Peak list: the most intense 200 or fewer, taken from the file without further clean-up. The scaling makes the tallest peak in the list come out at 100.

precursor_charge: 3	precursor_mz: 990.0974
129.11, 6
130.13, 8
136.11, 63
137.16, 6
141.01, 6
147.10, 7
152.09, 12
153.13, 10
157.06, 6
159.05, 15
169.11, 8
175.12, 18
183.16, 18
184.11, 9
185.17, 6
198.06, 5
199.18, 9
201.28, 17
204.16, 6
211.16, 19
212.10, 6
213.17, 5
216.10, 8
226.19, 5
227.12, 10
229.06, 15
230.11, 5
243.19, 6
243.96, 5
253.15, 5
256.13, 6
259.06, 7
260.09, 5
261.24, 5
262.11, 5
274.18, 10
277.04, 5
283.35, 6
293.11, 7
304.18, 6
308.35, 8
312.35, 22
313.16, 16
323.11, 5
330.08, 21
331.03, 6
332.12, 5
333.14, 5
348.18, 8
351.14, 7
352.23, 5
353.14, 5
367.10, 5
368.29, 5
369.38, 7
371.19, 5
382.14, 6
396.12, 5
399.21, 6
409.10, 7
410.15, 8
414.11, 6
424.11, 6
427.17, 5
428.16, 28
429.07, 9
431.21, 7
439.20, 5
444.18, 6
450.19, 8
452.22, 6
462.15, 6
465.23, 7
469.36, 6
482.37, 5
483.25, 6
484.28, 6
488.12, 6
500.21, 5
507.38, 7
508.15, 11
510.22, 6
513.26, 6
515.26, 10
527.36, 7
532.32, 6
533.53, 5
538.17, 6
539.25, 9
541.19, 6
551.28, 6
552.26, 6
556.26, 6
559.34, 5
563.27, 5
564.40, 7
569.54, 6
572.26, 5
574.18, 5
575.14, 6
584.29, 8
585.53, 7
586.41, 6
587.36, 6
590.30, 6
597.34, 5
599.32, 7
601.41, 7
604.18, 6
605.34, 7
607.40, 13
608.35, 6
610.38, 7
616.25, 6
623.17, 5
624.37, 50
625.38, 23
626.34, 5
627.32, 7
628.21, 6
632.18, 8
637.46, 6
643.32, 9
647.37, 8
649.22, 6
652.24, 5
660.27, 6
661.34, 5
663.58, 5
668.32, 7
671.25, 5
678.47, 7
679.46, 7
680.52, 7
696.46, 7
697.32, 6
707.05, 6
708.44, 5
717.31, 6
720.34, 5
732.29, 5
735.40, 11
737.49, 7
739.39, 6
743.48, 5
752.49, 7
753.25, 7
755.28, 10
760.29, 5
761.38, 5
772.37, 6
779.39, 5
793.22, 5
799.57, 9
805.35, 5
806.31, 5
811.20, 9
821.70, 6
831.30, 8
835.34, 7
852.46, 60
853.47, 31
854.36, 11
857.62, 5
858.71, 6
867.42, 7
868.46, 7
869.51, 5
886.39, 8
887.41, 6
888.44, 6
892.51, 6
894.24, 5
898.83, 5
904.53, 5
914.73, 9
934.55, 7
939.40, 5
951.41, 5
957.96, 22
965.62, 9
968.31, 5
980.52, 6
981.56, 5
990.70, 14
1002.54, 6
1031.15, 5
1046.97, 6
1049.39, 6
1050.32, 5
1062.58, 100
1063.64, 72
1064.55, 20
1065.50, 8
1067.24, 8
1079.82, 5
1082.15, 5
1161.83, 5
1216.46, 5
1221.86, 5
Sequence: GSWDS(+79.97)QQDGSGYESDGAVPLPMPGPVVR (prob. 0.40); GS(+79.97)WDSQQDGSGYESDGAVPLPMPGPVVR (prob. 0.30); GSWDSQQDGS(+79.97)GYESDGAVPLPMPGPVVR (prob. 0.15); GSWDSQQDGSGYES(+79.97)DGAVPLPMPGPVVR (prob. 0.10)
The site of the modification is ambiguous.
Species: Mus musculus
Fragment assignments, taking the likeliest candidate: 136.11 -> imm Y, 159.05 -> imm W, 175.12 -> y1, 274.18 -> y2, 428.16 -> b4-H2O, 429.07 -> b4-H2O 13C, 515.26 -> b5-H3PO4, 527.36 -> y5, 607.40 -> y6-NH3, 608.35 -> y6-NH3 13C, 624.37 -> y6, 625.38 -> y6 13C, 643.32 -> b6-H3PO4, 755.28 -> y7, 811.20 -> y16²⁺, 852.46 -> y8, 853.47 -> y8 13C, 886.39 -> b8-H3PO4, 887.41 -> b8-H3PO4 13C, 965.62 -> y9, 1062.58 -> y10, 1063.64 -> y10 13C

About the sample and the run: The sample under study is from Mus musculus. MS instrument: Orbitrap Fusion Lumos. Fragments were measured at unit resolution, so match them within 0.5 m/z.